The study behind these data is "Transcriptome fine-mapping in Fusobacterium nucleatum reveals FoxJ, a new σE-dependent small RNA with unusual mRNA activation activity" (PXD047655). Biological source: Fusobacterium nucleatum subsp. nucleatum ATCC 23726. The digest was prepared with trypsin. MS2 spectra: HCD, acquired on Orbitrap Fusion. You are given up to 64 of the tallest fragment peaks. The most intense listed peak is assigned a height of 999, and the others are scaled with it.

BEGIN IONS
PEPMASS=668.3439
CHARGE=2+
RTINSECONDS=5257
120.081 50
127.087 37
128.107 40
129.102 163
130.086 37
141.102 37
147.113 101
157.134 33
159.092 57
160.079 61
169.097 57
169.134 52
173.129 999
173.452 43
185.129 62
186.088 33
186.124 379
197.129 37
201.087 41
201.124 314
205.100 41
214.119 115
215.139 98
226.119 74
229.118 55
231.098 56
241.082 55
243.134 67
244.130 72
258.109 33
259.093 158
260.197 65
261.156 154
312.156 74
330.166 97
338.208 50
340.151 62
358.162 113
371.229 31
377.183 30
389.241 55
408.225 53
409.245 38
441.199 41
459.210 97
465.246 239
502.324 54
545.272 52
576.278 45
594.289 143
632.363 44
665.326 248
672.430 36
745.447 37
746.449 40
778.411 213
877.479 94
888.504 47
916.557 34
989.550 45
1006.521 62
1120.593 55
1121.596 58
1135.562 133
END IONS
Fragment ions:
- 147.11: y1
- 261.16: y2
- 408.23: y3
- 465.25: y4
- 594.29: y5
- 665.33: y6
- 778.41: y7
- 877.48: y8
- 1006.52: y9
- 1135.56: y10
- 201.12: b2
- 330.17: b3
- 459.21: b4
- 129.10: y1-H2O
- 130.09: y1-NH3
- 244.13: y2-NH3
- 576.28: y5-H2O
- 312.16: b3-H2O
- 441.20: b4-H2O
- 173.13: a2
- 157.13: int(LA-CO)
- 185.13: int(LA)
- 201.09: int(AE)
- 229.12: int(VE)
- 231.10: int(EE-CO)
- 241.08: int(EE-H2O)
- 258.11: int(AEG)
- 259.09: int(EE)
- 340.15: int(VEE-H2O)
- 358.16: int(VEE)
- 120.08: imm(F)
Top candidate: TVEEVLAEGFNK
Posterior probability: 99%
Chemical formula: C59H94N14O21; Monoisotopic mass: 1334.6718 Da; Intensity explained: 67%; Bond coverage: 10 of 11; Source protein: NH(3)-dependent NAD(+) synthetase (nadE, Q8REA7); Position in protein: 220-231; Species: Fusobacterium nucleatum; Neutral mass: 1334.673 Da
Further peaks fit a co-eluting peptide: NVMTSEGILELK (2+), giving b2 214.12, y2 260.20, y3 389.24, y4 502.32, y6 672.43, y8 888.50, y9 989.55, y10 1120.59